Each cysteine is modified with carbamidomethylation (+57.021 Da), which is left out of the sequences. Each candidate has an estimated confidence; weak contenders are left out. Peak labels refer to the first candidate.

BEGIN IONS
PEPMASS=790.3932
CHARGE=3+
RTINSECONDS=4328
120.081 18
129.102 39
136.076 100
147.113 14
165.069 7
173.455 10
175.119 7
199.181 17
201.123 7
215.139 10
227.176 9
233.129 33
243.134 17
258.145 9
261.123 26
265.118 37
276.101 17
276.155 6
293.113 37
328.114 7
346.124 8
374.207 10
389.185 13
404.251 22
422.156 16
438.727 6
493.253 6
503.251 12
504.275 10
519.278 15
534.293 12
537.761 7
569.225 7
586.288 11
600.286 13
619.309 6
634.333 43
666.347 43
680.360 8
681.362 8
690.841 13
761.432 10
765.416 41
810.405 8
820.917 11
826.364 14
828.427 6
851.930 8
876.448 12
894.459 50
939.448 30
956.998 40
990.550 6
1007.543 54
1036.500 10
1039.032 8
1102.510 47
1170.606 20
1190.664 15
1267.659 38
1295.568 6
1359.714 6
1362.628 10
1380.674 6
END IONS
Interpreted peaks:
* 147.113 = y1
* 276.155 = y2
* 404.251 = y3
* 519.278 = y4
* 666.347 = y5
* 765.416 = y6
* 894.459 = y7
* 1007.543 = y8
* 504.275 = y8^2+
* 1170.606 = y9
* 1267.659 = y10
* 634.333 = y10^2+
* 1039.032 = y16^2+
* 293.113 = b2
* 422.156 = b3
* 569.225 = b4
* 826.364 = b6
* 939.448 = b7
* 1102.510 = b8
* 600.286 = b9^2+
* 1362.628 = b10
* 129.102 = y1-H2O
* 258.145 = y2-H2O
* 374.207 = y6-H2O^2+
* 876.448 = y7-H2O
* 438.727 = y7-H2O^2+
* 265.118 = a2
* 215.139 = int EL-CO
* 233.129 = int YP-CO
* 243.134 = int EL
* 261.123 = int YP
* 503.251 = int ELYP
* 534.293 = int KELY
* 120.081 = imm F
* 136.076 = imm Y
Proposed peptide: YEEFKELYPYLEVFDKEK [99%]
Modifications: none
Elemental formula: C114H161N21O34
Precursor error: +2.7 ppm
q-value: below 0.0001
Observed mass: 2368.158 Da
Order not fixed by the main ion series: Y1-E2, K5-E6

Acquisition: Species listed for the study: Sulfurospirillum multivorans and Sulfurospirillum cavolei NBRC 109482. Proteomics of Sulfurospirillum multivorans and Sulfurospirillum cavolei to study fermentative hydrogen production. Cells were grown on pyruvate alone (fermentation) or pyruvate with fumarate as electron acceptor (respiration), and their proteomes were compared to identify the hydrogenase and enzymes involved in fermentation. Recorded for this sample: material: cells; extract: crude extract, short SDS gel cleanup. For digestion, trypsin was used. The measurements used Orbitrap Fusion as the mass spectrometer and HCD for fragmentation.